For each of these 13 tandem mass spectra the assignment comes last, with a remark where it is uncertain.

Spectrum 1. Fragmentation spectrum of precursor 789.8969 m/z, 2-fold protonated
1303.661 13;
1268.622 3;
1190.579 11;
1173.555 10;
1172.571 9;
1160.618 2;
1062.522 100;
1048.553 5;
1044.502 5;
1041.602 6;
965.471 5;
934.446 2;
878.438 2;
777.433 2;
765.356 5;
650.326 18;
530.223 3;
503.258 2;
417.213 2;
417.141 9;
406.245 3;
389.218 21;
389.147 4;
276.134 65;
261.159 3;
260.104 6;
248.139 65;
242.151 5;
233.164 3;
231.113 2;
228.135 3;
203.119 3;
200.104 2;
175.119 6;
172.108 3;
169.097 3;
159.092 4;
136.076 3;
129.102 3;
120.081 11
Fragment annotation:
y1: 175.119
y4: 503.258
y5: 650.326
y6: 765.356
y7: 878.438
y8: 965.471
y9: 1062.522
y10: 1190.579
y11: 1303.661
b2: 276.134
b3: 389.218
y9-H2O: 1044.502
y10-H2O: 1172.571
y10-NH3: 1173.555
a2: 248.139
int(AQ-CO): 172.108
int(AQ): 200.104
int(FL-CO): 233.164
int(LQ): 242.151
int(FL): 261.159
imm F: 120.081
Candidates: {"(cam)-AFLQPSLDFAQER": 0.70, "something else": 0.30}
Precursor neutral mass: 1577.779 Da

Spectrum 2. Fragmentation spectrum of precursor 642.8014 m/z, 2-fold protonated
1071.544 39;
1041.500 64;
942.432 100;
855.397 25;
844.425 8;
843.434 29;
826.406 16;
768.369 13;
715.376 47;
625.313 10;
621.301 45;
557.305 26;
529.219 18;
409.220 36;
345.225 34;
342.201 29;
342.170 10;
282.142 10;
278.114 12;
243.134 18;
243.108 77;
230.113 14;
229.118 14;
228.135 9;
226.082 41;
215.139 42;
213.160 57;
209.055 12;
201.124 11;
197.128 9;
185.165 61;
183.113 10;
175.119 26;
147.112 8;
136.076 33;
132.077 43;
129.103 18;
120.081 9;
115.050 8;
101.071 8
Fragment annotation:
y1: 175.119
y3: 409.220
y5: 621.301
y6: 768.369
y7: 855.397
y8: 942.432
y9: 1041.500
b2: 243.108
b2-NH3: 226.082
int(QV): 228.135
imm Q: 101.071
imm F: 120.081
imm Y: 136.076
Candidates: {"NQVSSFPDYAR isolated at M+1": 0.90}
Molecular formula: C56H82N16O19; Explained intensity: 44%; Precursor neutral mass: 1283.588 Da (M+1 peak); Residues whose order the peaks leave open: N1-Q2, P7-D8, Y9-A10

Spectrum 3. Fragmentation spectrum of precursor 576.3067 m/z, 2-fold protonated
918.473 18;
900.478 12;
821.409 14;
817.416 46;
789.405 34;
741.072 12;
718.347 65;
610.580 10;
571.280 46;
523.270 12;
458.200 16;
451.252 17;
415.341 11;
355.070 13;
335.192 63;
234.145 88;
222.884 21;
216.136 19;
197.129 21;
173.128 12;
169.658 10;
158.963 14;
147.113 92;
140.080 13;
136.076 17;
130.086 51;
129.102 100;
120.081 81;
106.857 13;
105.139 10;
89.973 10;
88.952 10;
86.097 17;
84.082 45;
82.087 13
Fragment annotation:
y1: 147.113
y2: 234.145
y3: 335.192
b3: 458.200
b4: 571.280
b5: 718.347
b6: 817.416
b7: 918.473
y1-H2O: 129.102
y1-NH3: 130.086
y2-H2O: 216.136
imm K-NH3: 84.082
imm L/I: 86.097
imm F: 120.081
Candidates: {"(cam)-REDIFVTSK": 0.65, "something else": 0.35}
Precursor neutral mass: 1150.599 Da

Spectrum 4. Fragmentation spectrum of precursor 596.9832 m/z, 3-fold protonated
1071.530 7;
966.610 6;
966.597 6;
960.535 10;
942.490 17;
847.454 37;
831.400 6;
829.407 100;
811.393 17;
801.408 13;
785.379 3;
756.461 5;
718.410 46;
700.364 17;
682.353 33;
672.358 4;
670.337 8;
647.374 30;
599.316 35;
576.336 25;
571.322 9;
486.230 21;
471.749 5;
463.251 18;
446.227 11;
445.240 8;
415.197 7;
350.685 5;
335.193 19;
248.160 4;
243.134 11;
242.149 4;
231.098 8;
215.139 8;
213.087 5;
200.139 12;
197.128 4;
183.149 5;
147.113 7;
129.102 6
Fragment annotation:
y1: 147.113
y2: 248.160
y3: 335.193
y4: 463.251
y5: 576.336
y6: 647.374
y7: 718.410
y8: 847.454
y9: 960.535
b3: 415.197
b4: 486.230
b5: 599.316
b6: 700.364
b6++: 350.685
b7: 829.407
b8: 942.490
b8++: 471.749
b9: 1071.530
y1-H2O: 129.102
y4-H2O: 445.240
y4-NH3: 446.227
b6-H2O: 682.353
b7-H2O: 811.393
a5: 571.322
a7: 801.408
int(IT-H2O): 197.128
int(TE-H2O): 213.087
int(IT): 215.139
int(TE): 231.098
int(IQ): 242.149
int(EL): 243.134
Candidates: {"REEAITELEAAIQSTK": 0.99}
Molecular formula: C75H129N21O29; Explained intensity: 91%; Precursor neutral mass: 1787.928 Da; Residues whose order the peaks leave open: R1-E3

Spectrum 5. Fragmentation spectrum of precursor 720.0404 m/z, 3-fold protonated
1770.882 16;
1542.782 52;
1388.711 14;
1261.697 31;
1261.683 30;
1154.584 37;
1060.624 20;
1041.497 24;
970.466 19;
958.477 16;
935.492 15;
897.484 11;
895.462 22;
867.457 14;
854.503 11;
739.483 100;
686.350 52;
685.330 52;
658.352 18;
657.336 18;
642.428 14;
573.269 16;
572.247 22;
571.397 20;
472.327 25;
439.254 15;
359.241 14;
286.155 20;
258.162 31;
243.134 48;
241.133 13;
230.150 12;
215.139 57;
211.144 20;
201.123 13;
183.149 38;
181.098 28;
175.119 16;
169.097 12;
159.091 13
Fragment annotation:
y1: 175.119
y3: 359.241
y4: 472.327
y5: 571.397
y6: 642.428
y7: 739.483
y8: 854.503
y12: 1388.711
y17++: 958.477
b2: 243.134
y12-NH3++: 686.350
a2: 215.139
Candidates: {"IELN(deam)GNKFEEEDPAVIALR": 0.85, "IELNGN(deam)KFEEEDPAVIALR": 0.10}
The fragments leave the site open.
Molecular formula: C95H152N24O33; Explained intensity: 38%; Precursor neutral mass: 2157.099 Da; Residues whose order the peaks leave open: I1-E2, L3-K7, F8-E11, A17-L18

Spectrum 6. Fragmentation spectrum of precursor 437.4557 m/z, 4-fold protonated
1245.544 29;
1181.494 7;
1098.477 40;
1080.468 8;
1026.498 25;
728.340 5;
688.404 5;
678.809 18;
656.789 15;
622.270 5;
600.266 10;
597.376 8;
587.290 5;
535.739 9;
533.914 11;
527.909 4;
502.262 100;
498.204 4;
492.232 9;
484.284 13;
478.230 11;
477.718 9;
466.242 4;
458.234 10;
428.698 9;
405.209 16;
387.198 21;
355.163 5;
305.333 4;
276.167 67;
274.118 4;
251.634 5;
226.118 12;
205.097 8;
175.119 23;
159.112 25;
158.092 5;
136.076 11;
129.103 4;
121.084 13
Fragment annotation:
y1: 175.119
y2: 276.167
y3: 405.209
y4: 502.262
y4++: 251.634
y10++: 622.270
y11++: 678.809
y12++: 728.340
b2: 205.097
b11: 1245.544
y1-NH3: 158.092
y3-H2O: 387.198
y5-NH3: 600.266
b3-H2O: 274.118
Candidates: {"FGSVLENVVFDPETR, carrying a calcium ion in place of two protons (+37.947 Da) at an undetermined site": 0.90}
Precursor neutral mass: 1745.794 Da

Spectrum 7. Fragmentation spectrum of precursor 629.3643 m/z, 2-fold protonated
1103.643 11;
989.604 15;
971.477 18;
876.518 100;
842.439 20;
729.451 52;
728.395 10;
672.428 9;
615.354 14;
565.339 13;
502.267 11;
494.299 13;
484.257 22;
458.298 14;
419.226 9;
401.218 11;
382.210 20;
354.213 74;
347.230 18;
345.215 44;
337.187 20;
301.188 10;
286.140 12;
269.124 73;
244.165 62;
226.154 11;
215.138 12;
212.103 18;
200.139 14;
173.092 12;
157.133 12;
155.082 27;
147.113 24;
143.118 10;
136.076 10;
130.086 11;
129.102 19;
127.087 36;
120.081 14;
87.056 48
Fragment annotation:
y1: 147.113
y2: 244.165
y3: 345.215
y4: 458.298
y6: 672.428
y7: 729.451
y8: 876.518
y9: 989.604
y10: 1103.643
b2: 155.082
b3: 269.124
b4: 382.210
y1-H2O: 129.102
y1-NH3: 130.086
y2-H2O: 226.154
a2: 127.087
a4: 354.213
int(PN): 212.103
int(TI): 215.138
int(IFGT): 419.226
imm N: 87.056
imm F: 120.081
Candidates: {"GPNIFGTIITPK": 0.99}
Molecular formula: C59H96N14O16; Explained intensity: 74%; Precursor neutral mass: 1256.714 Da; Residues whose order the peaks leave open: G1-P2, T7-I8

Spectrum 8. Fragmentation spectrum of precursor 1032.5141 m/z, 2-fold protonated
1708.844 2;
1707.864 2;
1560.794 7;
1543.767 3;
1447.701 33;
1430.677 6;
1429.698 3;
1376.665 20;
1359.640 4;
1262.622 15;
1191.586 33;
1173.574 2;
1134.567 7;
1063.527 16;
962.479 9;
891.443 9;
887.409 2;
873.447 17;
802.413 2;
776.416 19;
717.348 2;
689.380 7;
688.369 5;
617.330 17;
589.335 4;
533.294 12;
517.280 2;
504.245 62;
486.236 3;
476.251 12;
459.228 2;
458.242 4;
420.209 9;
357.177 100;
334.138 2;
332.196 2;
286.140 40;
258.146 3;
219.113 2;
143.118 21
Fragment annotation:
y4: 420.209
y5: 533.294
y7: 689.380
y8: 776.416
y9: 891.443
y10: 962.479
y11: 1063.527
y12: 1134.567
y13: 1191.586
y14: 1262.622
y15: 1376.665
y16: 1447.701
y17: 1560.794
y18: 1707.864
b2: 286.140
b3: 357.177
b4: 504.245
b5: 617.330
b6: 688.369
b7: 802.413
b8: 873.447
y15-NH3: 1359.640
y16-H2O: 1429.698
y16-NH3: 1430.677
y17-NH3: 1543.767
b4-H2O: 486.236
a1: 143.118
a2: 258.146
a4: 476.251
a5: 589.335
int(AF): 219.113
int(AFI): 332.196
int(DAF): 334.138
Candidates: {"(cam)-IDAFIANAGATADSGVIDGTK": 0.75, "something else": 0.25}
Precursor neutral mass: 2063.014 Da

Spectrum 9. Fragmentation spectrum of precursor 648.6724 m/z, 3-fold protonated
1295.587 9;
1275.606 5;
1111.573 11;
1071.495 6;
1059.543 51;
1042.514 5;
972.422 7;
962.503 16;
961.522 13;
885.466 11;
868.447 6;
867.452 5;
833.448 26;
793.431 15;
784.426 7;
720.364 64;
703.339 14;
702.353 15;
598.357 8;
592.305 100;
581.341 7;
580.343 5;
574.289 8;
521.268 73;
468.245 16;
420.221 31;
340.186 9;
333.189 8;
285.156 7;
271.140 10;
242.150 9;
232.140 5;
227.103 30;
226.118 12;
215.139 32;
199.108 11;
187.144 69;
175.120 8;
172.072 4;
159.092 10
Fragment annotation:
y1: 175.120
y2: 232.140
y3: 333.189
y4: 420.221
y5: 521.268
y6: 592.305
y7: 720.364
y8: 833.448
y10: 1059.543
y12: 1275.606
b2: 215.139
b6: 598.357
b8: 784.426
b9: 885.466
b11: 1111.573
y6-H2O: 574.289
y7-H2O: 702.353
y7-NH3: 703.339
y10-NH3: 1042.514
b5-NH3: 468.245
b6-H2O: 580.343
b9-H2O: 867.452
b9-NH3: 868.447
a2: 187.144
int(GN): 172.072
int(TP): 199.108
int(PE): 227.103
int(LQ): 242.150
int(VGN): 271.140
int(GNL): 285.156
int(PEL): 340.186
Candidates: {"TIVGNLADTPELQATSTGR": 0.99}
Molecular formula: C81H138N24O31; Explained intensity: 87%; Precursor neutral mass: 1942.995 Da; Residues whose order the peaks leave open: T1-I2, V3-L6, P10-E11

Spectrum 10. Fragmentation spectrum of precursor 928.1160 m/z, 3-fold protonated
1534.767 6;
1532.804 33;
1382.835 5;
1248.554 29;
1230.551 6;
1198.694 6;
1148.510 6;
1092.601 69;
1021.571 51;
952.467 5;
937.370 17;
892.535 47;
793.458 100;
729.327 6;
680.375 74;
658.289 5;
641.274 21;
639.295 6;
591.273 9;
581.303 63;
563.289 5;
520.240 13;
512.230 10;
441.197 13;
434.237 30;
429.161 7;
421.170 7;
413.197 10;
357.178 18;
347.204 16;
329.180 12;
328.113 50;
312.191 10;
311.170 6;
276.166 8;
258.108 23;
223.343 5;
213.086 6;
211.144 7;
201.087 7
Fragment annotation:
y2: 276.166
y3: 347.204
y4: 434.237
y5: 581.303
y6: 680.375
y7: 793.458
y8: 892.535
y9: 1021.571
y10: 1092.601
y14: 1532.804
b3: 258.108
b4: 357.178
b5: 520.240
b6: 591.273
b9: 937.370
b12: 1248.554
y5-H2O: 563.289
b12-H2O: 1230.551
a4: 329.180
int(AE): 201.087
int(PL): 211.144
int(PD): 213.086
int(PLT): 312.191
int(PDD): 328.113
int(TPDD): 429.161
int(PDDI): 441.197
int(PLTPDD): 639.295
int(PDDIAE): 641.274
Candidates: {"ADAVYAGC(cam)EPLTPDDIAEVIVFSATR isolated at M+2": 0.90}
Molecular formula: C122H190N30O42S; Explained intensity: 91%; Precursor neutral mass: 2781.326 Da (M+2 peak); Residues whose order the peaks leave open: A1-A3, G7-E9, P10-T12, P13-I16, T25-R26

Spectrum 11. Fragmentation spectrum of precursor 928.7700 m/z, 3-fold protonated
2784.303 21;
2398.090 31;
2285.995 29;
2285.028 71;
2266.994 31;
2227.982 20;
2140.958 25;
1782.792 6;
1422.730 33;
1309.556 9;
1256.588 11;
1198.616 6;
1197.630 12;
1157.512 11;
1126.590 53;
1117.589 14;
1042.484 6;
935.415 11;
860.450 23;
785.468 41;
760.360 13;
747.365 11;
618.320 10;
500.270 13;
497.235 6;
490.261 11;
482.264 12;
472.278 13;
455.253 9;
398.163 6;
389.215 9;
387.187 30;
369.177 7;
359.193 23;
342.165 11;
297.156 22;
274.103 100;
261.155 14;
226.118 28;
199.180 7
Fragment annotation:
y3: 261.155
y4: 389.215
y5: 490.261
y6: 618.320
y7: 747.365
y8: 860.450
y11: 1117.589
y18: 1782.792
y19++: 935.415
y21++: 1042.484
y22: 2140.958
y23: 2227.982
y24: 2285.028
y25: 2398.090
b3: 274.103
b4: 387.187
b5: 500.270
b14: 1309.556
y24-H2O: 2266.994
b4-H2O: 369.177
b5-H2O: 482.264
a4: 359.193
a5: 472.278
precursor: 2784.303
Candidates: {"TGDLLGSGTISGPDAGTEGSILEQTQGGK with a potassium ion in place of a proton (+37.956 Da); the site is not settled": 0.90}
Precursor neutral mass: 2783.288 Da

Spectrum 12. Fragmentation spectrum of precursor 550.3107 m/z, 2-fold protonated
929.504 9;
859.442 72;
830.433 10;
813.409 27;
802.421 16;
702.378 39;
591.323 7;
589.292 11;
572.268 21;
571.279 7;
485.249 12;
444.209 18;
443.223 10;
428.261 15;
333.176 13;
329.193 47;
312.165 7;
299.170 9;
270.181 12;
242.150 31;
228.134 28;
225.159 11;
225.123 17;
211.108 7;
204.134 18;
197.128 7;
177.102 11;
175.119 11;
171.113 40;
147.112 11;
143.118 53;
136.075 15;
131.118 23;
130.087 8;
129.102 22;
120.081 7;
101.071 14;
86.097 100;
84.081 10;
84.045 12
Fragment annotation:
y1: 147.112
y2: 333.176
y4: 589.292
y5: 702.378
y6: 830.433
y7: 929.504
b2: 171.113
b3: 270.181
y1-H2O: 129.102
y1-NH3: 130.087
y3-H2O: 443.223
y3-NH3: 444.209
y4-H2O: 571.279
y4-NH3: 572.268
y6-NH3: 813.409
a2: 143.118
int(VQ): 228.134
int(QL): 242.150
imm Q-NH3: 84.045
imm K-NH3: 84.081
imm L/I: 86.097
imm Q: 101.071
Candidates: {"GLVQLQQE(cam)K": 0.75, "something else": 0.25}
Precursor neutral mass: 1098.607 Da

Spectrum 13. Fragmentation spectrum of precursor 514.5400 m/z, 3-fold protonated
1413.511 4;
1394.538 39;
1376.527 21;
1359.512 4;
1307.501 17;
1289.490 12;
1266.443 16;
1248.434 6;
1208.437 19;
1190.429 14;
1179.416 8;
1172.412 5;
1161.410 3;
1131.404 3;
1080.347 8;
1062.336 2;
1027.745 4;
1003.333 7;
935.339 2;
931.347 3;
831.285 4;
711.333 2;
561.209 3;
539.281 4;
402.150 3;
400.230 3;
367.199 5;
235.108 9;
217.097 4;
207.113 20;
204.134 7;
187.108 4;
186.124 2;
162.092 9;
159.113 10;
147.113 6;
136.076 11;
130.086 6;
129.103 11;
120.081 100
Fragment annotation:
y1: 147.113
y2: 204.134
y3: 367.199
y5: 539.281
y7: 711.333
y9: 935.339
y11++: 561.209
y12: 1208.437
y13: 1307.501
y14: 1394.538
b2: 235.108
b8: 831.285
b10: 1003.333
y1-H2O: 129.103
y1-NH3: 130.086
y2-H2O: 186.124
y2-NH3: 187.108
y12-H2O: 1190.429
y13-H2O: 1289.490
y14-H2O: 1376.527
b2-H2O: 217.097
a2: 207.113
imm F: 120.081
imm Y: 136.076
Candidates: {"FSVSGEGEGDATYGK with a calcium ion in place of two protons (+37.947 Da); the site is not settled": 0.90}
Precursor neutral mass: 1540.598 Da

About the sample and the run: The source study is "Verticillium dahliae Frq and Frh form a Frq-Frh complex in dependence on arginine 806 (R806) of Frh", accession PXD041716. Biological source: Verticillium dahliae JR2. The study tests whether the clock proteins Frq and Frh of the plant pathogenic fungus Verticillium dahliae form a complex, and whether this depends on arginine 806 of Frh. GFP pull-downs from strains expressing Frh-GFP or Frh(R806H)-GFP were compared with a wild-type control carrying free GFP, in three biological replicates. Digestion was done with trypsin. Measured on Q Exactive HF. Peaks come from MaxQuant's processed lists, in which most multiply charged fragments are given as 1+.